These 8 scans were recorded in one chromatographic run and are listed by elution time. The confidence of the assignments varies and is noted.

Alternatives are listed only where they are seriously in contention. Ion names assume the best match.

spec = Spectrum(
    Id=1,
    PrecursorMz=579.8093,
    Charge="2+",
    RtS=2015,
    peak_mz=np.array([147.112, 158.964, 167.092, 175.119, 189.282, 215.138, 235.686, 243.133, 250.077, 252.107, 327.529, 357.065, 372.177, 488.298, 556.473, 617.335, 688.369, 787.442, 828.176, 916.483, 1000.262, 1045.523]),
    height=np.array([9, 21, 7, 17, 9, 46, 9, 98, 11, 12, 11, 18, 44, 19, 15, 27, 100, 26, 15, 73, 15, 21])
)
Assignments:
175.119 → y1
488.298 → y3
617.335 → y4
688.369 → y5
787.442 → y6
916.483 → y7
1045.523 → y8
243.133 → b2
372.177 → b3
215.138 → a2
Proposed peptide: IEEVAEK[Carbamidomethyl]QR
Probability: 0.75

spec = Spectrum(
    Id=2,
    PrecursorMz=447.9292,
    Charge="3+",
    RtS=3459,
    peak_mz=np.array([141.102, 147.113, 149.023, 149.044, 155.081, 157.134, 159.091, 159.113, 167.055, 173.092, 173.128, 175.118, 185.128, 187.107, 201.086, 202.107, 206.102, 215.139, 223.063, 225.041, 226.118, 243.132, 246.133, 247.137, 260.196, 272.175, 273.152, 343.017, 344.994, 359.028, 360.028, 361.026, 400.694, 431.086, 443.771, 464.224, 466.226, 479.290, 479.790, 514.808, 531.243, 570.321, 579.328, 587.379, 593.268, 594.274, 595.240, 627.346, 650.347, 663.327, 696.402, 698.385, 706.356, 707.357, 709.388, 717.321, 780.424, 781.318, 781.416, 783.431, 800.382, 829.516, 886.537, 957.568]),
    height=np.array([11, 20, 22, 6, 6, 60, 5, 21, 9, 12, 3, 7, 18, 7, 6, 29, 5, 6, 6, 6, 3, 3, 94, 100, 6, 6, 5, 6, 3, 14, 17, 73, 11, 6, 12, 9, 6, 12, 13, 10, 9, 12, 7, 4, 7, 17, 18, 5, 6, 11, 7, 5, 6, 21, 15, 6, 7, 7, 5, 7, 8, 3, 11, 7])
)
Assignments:
147.113 → y1
260.196 → y2
587.379 → y5
829.516 → y7
886.537 → y8
443.771 → y8++
957.568 → y9
479.290 → y9++
514.808 → y10++
579.328 → y11++
185.128 → b2
570.321 → y11-H2O++
157.134 → a2
479.790 → y9++ 13C
Proposed peptide: AIEAAGGK[Carbamidomethyl]VEVIK
Probability: 0.70

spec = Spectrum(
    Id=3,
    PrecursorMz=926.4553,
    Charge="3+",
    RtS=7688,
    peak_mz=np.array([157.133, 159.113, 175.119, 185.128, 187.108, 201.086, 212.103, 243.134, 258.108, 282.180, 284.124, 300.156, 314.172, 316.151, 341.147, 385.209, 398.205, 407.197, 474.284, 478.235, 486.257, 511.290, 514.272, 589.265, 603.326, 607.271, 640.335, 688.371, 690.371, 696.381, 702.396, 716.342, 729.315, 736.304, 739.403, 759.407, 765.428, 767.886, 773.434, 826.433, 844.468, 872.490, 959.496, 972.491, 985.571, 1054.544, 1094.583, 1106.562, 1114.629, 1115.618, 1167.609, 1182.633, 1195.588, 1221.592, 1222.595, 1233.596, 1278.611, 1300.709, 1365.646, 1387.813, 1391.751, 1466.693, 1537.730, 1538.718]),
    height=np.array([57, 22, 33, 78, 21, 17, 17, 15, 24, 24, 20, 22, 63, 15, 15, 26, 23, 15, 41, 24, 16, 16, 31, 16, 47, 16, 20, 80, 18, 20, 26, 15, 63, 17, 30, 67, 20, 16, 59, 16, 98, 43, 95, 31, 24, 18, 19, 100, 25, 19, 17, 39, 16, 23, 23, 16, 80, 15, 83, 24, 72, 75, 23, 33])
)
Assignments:
175.119 → y1
765.428 → y6
1094.583 → y9
1391.751 → y12
696.381 → y12++
187.108 → b2
316.151 → b3
607.271 → b5
1222.595 → y22-NH3++
589.265 → b5-H2O
159.113 → a2
Proposed peptide: SVEQYMFAAGEATPSIDTIYADIKR with an M+1 precursor
Probability: 0.90

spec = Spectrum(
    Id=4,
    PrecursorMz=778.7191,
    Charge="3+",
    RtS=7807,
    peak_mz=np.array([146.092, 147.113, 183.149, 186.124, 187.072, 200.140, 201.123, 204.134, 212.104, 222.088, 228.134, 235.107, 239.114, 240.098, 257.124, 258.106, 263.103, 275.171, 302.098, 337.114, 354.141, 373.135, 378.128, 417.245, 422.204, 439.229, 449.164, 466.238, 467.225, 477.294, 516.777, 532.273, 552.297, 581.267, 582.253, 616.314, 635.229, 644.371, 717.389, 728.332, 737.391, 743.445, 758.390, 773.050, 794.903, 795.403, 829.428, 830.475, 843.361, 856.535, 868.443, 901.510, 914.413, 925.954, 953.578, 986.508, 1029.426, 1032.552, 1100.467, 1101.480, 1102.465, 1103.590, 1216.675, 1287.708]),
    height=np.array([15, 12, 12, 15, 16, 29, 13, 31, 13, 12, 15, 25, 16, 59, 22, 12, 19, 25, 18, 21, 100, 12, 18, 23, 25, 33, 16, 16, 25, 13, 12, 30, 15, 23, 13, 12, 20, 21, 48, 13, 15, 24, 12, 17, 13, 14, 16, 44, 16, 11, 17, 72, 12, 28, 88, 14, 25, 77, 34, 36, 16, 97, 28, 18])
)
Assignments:
147.113 → y1
204.134 → y2
275.171 → y3
417.245 → y5
532.273 → y6
717.389 → y7
830.475 → y8
901.510 → y9
1032.552 → y10
516.777 → y10++
1103.590 → y11
552.297 → y11++
1216.675 → y12
1287.708 → y13
737.391 → y15++
794.903 → y16++
868.443 → y17++
925.954 → y18++
257.124 → b2
186.124 → y2-H2O
239.114 → b2-H2O
240.098 → b2-NH3
354.141 → b3-NH3
466.238 → b4-H2O
467.225 → b4-NH3
581.267 → b5-H2O
582.253 → b5-NH3
728.332 → b6-H2O
843.361 → b7-H2O
1029.426 → b9-H2O
1100.467 → b10-H2O
773.050 → precursor-NH3+++
187.072 → internal DA
200.140 → internal NI-CO
228.134 → internal NI
235.107 → internal DF-CO
258.106 → internal ADA
263.103 → internal DF
302.098 → internal DAD
373.135 → internal DADA
378.128 → internal DFD
449.164 → internal DFDA
795.403 → y16++ 13C
Proposed peptide: QQNIDFDADALAMALK[Carbamidomethyl]DAAAGK
Probability: 0.90

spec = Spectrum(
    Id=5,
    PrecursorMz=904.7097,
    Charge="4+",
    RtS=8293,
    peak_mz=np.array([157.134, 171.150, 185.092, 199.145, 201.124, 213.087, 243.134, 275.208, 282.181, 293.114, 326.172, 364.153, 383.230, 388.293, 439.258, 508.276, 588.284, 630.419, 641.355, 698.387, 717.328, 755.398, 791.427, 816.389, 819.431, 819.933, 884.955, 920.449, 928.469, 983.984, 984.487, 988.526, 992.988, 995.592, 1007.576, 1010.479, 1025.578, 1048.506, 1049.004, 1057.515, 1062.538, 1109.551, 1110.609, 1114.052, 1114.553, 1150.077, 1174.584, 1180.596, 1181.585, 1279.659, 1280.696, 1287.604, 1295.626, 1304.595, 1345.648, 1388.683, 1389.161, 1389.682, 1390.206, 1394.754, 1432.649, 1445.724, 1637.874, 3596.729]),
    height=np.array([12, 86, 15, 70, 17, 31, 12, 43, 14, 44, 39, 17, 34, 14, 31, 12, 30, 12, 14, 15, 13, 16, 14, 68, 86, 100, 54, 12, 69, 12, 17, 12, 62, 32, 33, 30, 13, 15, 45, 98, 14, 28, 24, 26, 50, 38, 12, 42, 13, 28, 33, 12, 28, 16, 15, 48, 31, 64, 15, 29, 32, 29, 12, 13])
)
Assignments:
275.208 → y2
388.293 → y3
630.419 → y5
995.592 → y8
1110.609 → y9
1394.754 → y12
755.398 → y13++
1637.874 → y15
819.431 → y15++
884.955 → y16++
928.469 → y17++
992.988 → y18++
1057.515 → y19++
1114.052 → y20++
1295.626 → y23++
1388.683 → y25++
199.145 → b2
1025.578 → b10
983.984 → y18-H2O++
984.487 → y18-NH3++
1048.506 → y19-H2O++
1049.004 → y19-NH3++
282.181 → b3-H2O
383.230 → b4-H2O
1007.576 → b10-H2O
171.150 → a2
185.092 → internal PD-CO
201.124 → internal VT
213.087 → internal PD
243.134 → internal IE
293.114 → internal YE
326.172 → internal PDL
364.153 → internal YEA
439.258 → internal PDLL
819.933 → y15++ 13C
1114.553 → y20++ 13C
Proposed peptide: VVTTPDLLSVYEAIEESMGADNGLDHEVEILKK with an M+1 precursor
Probability: 0.99

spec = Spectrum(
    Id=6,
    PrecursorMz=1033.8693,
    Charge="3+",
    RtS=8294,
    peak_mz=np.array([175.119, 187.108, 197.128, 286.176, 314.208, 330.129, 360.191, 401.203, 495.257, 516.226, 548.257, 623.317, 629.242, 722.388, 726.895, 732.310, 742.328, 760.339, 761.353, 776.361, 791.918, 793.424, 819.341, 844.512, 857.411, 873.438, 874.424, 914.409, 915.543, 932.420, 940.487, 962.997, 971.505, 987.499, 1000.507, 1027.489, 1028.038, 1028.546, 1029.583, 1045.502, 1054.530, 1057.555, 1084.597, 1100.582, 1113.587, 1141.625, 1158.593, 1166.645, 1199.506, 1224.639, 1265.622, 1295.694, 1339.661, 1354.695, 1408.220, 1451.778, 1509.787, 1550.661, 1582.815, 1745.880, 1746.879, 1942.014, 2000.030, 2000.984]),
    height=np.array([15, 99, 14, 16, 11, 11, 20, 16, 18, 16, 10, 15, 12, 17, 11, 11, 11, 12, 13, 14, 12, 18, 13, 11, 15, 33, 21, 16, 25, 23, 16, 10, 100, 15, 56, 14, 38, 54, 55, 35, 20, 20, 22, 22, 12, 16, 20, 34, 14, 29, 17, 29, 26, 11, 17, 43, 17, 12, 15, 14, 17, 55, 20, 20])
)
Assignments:
175.119 → y1
844.512 → y7
915.543 → y8
1029.583 → y9
1166.645 → y10
1295.694 → y11
1451.778 → y13
1582.815 → y14
791.918 → y14++
1745.880 → y15
873.438 → y15++
1942.014 → y17
971.505 → y17++
1028.038 → y18++
1084.597 → y19++
286.176 → b2
401.203 → b3
516.226 → b4
732.310 → b6
819.341 → b7
932.420 → b8
1045.502 → b9
1158.593 → b10
1354.695 → b12
962.997 → y17-NH3++
914.409 → b8-H2O
1027.489 → b9-H2O
197.128 → internal PV
314.208 → internal SLL
360.191 → internal PVY
548.257 → internal PVYMG
1028.546 → y18++ 13C
1746.879 → y15 13C
Proposed peptide: VK[Carboxymethyl]DDSESLLLPVYMGVEHNAASWLVLR
Probability: 0.75

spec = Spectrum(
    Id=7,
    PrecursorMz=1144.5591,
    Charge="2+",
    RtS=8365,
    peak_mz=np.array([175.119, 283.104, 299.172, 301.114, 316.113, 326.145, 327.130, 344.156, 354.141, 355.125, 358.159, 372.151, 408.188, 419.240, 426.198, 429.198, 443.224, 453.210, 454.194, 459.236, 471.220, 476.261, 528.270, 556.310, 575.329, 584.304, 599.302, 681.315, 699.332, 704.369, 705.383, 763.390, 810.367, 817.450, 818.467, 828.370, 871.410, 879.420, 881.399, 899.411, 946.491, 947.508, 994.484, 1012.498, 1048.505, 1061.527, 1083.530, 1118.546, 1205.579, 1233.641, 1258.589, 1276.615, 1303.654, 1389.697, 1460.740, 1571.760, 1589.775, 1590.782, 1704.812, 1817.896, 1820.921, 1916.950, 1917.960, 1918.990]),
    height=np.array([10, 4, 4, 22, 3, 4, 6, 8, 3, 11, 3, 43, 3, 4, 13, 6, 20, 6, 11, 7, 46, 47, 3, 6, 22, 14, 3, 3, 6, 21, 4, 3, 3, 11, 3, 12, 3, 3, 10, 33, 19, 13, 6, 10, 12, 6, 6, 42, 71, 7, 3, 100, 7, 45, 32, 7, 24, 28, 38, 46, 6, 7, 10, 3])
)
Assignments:
175.119 → y1
419.240 → y3
476.261 → y4
575.329 → y5
704.369 → y6
817.450 → y7
946.491 → y8
1061.527 → y9
1118.546 → y10
1205.579 → y11
1276.615 → y12
1389.697 → y13
1460.740 → y14
1589.775 → y15
1704.812 → y16
1817.896 → y17
1916.950 → y18
301.114 → b3
372.151 → b4
471.220 → b5
584.304 → b6
699.332 → b7
828.370 → b8
899.411 → b9
1012.498 → b10
1083.530 → b11
459.236 → y4-NH3
1571.760 → y15-H2O
283.104 → b3-H2O
354.141 → b4-H2O
355.125 → b4-NH3
453.210 → b5-H2O
454.194 → b5-NH3
681.315 → b7-H2O
810.367 → b8-H2O
881.399 → b9-H2O
344.156 → a4
443.224 → a5
556.310 → a6
871.410 → a9
299.172 → internal QAV
316.113 → internal DEA
358.159 → internal LDE
429.198 → internal LDEA
1590.782 → y15 13C
1917.960 → y18 13C
Proposed peptide: N[Deamidated]GQAVLDEAIASGDEIEVGPFR
Probability: 0.95

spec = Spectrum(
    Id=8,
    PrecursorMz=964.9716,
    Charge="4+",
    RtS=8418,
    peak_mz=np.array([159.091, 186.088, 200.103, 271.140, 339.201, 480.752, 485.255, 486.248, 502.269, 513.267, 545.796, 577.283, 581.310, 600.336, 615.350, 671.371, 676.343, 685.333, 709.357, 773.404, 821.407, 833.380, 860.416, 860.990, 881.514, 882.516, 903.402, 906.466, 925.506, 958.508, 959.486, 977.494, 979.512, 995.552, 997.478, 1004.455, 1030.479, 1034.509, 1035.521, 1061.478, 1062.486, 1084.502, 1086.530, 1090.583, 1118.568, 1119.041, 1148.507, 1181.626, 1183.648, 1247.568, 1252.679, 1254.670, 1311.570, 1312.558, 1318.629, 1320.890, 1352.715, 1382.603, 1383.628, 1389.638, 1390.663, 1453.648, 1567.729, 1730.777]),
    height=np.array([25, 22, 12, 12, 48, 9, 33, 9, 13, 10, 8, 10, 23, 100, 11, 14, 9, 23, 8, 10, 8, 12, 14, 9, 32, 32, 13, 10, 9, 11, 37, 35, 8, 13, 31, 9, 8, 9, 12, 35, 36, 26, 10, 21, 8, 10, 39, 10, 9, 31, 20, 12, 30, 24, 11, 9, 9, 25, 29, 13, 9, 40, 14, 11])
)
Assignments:
485.255 → y3
685.333 → y5
903.402 → y7
1004.455 → y8
1061.478 → y9
1148.507 → y10
1311.570 → y11
1382.603 → y12
1453.648 → y13
1034.509 → y18++
200.103 → b3
271.140 → b4
513.267 → b6
676.343 → b7
977.494 → b10
1090.583 → b11
997.478 → y9-CH4SO
1084.502 → y10-CH4SO
1247.568 → y11-CH4SO
860.416 → b9-H2O
959.486 → b10-H2O
502.269 → internal PLQY
615.350 → internal PLQYL
1062.486 → y9 13C
Proposed peptide: AAGALEYTTVIAANASDPAPLQYLAAYSGTAM[Oxidation]AEYFR with an M+2 precursor
Probability: 0.85

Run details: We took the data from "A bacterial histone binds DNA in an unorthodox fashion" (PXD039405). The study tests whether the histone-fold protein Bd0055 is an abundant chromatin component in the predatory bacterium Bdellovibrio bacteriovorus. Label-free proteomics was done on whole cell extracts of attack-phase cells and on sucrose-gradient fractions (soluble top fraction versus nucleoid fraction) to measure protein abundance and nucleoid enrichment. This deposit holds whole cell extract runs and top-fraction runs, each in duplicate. Experimental condition: organism: Bdellovibrio bacteriovorus; material: cells; extract: whole cell extract; method: Q Exactive, HCD, 120 min gradient. Proteolysis: trypsin. Note that fragmentation was by HCD.